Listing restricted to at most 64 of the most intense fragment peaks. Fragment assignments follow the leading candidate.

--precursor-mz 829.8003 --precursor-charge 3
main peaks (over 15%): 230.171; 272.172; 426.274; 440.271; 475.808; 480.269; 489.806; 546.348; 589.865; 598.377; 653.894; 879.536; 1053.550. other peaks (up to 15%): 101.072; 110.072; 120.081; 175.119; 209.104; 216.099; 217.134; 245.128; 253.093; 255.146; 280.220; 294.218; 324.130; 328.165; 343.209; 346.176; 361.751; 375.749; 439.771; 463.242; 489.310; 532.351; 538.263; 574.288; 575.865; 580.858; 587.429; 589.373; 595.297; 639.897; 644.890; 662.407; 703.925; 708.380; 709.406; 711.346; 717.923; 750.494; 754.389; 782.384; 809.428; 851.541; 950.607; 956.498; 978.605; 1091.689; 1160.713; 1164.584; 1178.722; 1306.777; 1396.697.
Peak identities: 175.119: y1, 272.172: y2, 343.209: y3, 480.269: y4, 595.297: y5, 708.380: y6, 809.428: y7, 956.498: y8, 1053.550: y9, 1396.697: y12, 587.429: b1, 294.218: b1++, 750.494: b2, 375.749: b2++, 879.536: b3, 440.271: b3++, 978.605: b4, 489.806: b4++, 1091.689: b5, 546.348: b5++, 1178.722: b6, 589.865: b6++, 1306.777: b7, 653.894: b7++, 717.923: b8++, 255.146: y2-NH3, 463.242: y4-NH3, 346.176: y6-NH3++, 1164.584: y10-NH3, 1160.713: b6-H2O, 580.858: b6-H2O++, 644.890: b7-H2O++, 709.406: b8-NH3++, 851.541: a3, 950.607: a4, 209.104: internal HA, 216.099: internal SQ, 217.134: internal PF-CO, 245.128: internal PF, 253.093: internal DH, 324.130: internal DHA, 574.288: internal PFTLD, 711.346: internal PFTLDH, 101.072: imm. Q, 110.072: imm. H, 120.081: imm. F, 230.171: whole tag
Top candidate: [TMT6plex]-K[TMT6plex]YEVLSQQPFTLDHAPR
Assignment confidence: confident
Mods: a TMT 6/10/11-plex tag on the N-terminus and a TMT 6/10/11-plex tag on K1 | Share of listed intensity explained: 82% | Cleavages seen: 16 of 16 | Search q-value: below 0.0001 | Protein match: Titin (Ttn, A2ASS6) | Residues: 34148-34164 | Residues the ladder does not order: none

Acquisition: organism=Mus musculus. Recorded for this sample: material: skeletal muscle. The sample was digested using trypsin. Spectrometer: Q Exactive HF.